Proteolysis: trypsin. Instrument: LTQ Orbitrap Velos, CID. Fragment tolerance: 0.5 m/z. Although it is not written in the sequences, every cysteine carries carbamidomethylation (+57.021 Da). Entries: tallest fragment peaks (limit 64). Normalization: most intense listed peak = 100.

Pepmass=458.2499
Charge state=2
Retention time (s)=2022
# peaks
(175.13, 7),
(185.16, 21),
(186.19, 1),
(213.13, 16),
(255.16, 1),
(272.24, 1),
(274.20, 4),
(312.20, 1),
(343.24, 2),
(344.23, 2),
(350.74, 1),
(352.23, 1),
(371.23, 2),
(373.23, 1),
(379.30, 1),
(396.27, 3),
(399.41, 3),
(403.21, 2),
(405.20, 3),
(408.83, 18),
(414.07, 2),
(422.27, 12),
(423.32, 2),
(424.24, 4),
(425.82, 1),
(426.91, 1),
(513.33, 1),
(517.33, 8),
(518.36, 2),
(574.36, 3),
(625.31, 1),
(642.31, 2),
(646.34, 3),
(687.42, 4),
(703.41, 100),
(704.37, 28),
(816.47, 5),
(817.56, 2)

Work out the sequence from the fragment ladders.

Precursor neutral mass is 914.485 Da (m/z 458.2499, charge state 2+).

y ladder from the C-terminus, baseline water + proton = 19.018:
y1 175.13: +156.11 = R
y2 274.20: +99.07 = V
y3 403.21: +129.01 = E
y4 517.33: +114.12 = N
y5 646.34: +129.01 = E
y6 703.41: +57.07 = G
y7 816.47: +113.06 = L/I
Subtracting the last y ion from MH+: 99.02 = V

b series read N-terminus first; origin at a proton (1.007):
b2 213.13: +212.12 = a mass that would fit D + P, or L/I + V
b? 399.41: +186.28 = a mass that would fit W, or A + D, or E + G, or S + V
b? 513.33: +113.92 = N
b? 642.31: +128.98 = E
Gap from the last b ion to MH+ - H2O: 255.17 = a mass that would fit R + V

Match = VLGENEVR, mass (calc.) = 914.482 Da. The ladders do not distinguish L from I.

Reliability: 99%
Peak identities:
ion	m/z
y6	703.41
y6 isotope	704.37
a2	185.16
y7++	408.83
b2	213.13
y4	517.33
y1	175.13
y7	816.47
y2	274.20
b4	399.41
y5	646.34
y6-H2O++	343.24
a4	371.23
y7 isotope	817.56
b6	642.31
y4 isotope	518.36
y3	403.21
b5	513.33